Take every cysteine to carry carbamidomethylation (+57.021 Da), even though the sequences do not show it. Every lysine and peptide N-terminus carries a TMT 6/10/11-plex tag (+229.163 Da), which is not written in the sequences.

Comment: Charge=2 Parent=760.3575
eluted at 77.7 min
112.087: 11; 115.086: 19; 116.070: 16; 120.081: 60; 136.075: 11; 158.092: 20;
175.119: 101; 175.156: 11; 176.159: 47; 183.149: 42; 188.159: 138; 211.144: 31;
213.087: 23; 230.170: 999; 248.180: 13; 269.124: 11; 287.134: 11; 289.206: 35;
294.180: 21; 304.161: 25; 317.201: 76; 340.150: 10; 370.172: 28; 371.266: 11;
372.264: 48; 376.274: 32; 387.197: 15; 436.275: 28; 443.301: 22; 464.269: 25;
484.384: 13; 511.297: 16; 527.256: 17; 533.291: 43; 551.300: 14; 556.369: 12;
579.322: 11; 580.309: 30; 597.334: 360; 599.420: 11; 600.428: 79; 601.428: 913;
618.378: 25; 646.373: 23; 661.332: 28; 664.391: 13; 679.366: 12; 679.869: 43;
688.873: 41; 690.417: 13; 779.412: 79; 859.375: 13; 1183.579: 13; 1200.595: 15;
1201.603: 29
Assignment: SFS[Phospho]LDPLM[Oxidation]ER
Assignment confidence: 90%
Monoisotopic mass: 1518.6992 Da | Mass error: +0.8 ppm | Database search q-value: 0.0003 | Protein's organism: Homo sapiens | Stretches of unproven order: S3-D5, P6-M8
Labelled peaks: 112.087 Imm-R-NH3; 120.081 Imm-F; 158.092 y1-NH3; 175.119 y1; 230.170 whole tag; 287.134 y2-NH3; 289.206 a1; 304.161 y2; 317.201 b1; 387.197 y3-CH4SO; 436.275 a2; 464.269 b2; 533.291 b3-H3PO4; 597.334 y5-CH4SO; 646.373 b4-H3PO4; 661.332 y5; 859.375 b5

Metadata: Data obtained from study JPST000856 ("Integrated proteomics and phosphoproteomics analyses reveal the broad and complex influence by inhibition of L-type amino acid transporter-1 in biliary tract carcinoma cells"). The sample material stems from Homo sapiens. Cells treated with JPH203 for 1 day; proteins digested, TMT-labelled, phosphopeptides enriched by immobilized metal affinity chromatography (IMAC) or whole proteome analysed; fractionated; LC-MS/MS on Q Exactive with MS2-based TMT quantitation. The sample: strain: KKU-100; material: biliary tract cancer cells; extract: IMAC phosphopeptide enrichment. Protease: trypsin. Analysis was carried out on Q Exactive.